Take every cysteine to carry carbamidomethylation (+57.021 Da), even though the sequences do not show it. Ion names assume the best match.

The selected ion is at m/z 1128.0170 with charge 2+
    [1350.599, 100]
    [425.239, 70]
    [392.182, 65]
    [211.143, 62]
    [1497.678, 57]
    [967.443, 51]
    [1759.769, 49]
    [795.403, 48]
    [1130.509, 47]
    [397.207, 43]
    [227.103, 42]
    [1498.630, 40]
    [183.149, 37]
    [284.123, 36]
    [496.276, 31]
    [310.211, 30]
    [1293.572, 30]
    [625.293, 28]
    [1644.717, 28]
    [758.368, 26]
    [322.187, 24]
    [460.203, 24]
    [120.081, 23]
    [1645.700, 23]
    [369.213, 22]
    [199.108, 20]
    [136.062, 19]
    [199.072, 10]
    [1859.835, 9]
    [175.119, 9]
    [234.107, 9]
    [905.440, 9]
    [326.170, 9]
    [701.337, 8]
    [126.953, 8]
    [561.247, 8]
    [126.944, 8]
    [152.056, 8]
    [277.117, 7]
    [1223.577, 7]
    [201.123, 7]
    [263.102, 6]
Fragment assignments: 175.119 = y1 +R, 322.187 = y2 +F, 625.293 = y5 +SSE, 795.403 = y7 +GI, 967.443 = y9 +GD, 1130.509 = y10 +Y, 1293.572 = y11 +Y, 1350.599 = y12 +G, 1497.678 = y13 +F, 1644.717 = y14 +F, 1759.769 = y15 +D, 284.123 = b3 +ADP, 397.207 = b4 +L, 496.276 = b5 +V, 758.368 = b7 +DF, 905.440 = b8 +F, 369.213 = a4, 183.149 = internal PL-CO, 201.123 = internal IS, 211.143 = internal PL, 263.102 = internal DF, 277.117 = internal EF, 310.211 = internal PLV, 326.170 = internal DPL, 425.239 = internal DPLV, 120.081 = imm F
Best candidate: ADPLVDFFGYYGDGISSEFR
Match probability: 99%
Modifications: none | Formula: C105H143N23O33 | Monoisotopic mass: 2254.0219 Da | Matched intensity: 74% | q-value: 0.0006 | Neutral mass: 2254.019 Da

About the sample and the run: enzyme=trypsin. For these spectra the fragmentation method was HCD.